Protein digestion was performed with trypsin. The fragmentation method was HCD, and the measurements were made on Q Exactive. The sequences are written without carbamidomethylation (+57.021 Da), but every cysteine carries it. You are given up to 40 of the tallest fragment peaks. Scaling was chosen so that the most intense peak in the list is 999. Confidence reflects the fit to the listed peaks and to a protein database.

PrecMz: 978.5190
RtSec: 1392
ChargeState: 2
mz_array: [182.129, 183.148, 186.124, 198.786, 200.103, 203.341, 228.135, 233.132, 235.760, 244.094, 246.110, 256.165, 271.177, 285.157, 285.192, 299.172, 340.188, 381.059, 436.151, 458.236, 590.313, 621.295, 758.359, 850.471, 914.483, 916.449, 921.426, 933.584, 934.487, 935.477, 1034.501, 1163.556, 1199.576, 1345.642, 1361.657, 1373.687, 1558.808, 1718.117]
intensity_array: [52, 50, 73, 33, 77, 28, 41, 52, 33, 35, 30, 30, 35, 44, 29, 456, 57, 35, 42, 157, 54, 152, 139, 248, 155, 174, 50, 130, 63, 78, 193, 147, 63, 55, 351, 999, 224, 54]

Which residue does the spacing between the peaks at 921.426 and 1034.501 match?
The difference is 113.075, which corresponds to leucine or isoleucine (L/I), residue mass 113.084.

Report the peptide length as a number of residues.
Number of residues: 17.

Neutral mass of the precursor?
1955.023 Da, where the mass equals 2 times (m/z − 1.00728).

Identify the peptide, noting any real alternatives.
1. VAQVGKPLELYHYPADR (0.99)

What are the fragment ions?
- internal GK, 186.124
- internal AQ, 200.103
- internal QV, 228.135
- a3, 271.177
- internal QVG, 285.157
- internal VGK, 285.192
- b3, 299.172
- internal PLE, 340.188
- y4, 458.236
- y5, 621.295
- y6, 758.359
- y7, 921.426
- y8, 1034.501
- y9, 1163.556
- y11, 1373.687
- y13, 1558.808

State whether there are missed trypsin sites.
No.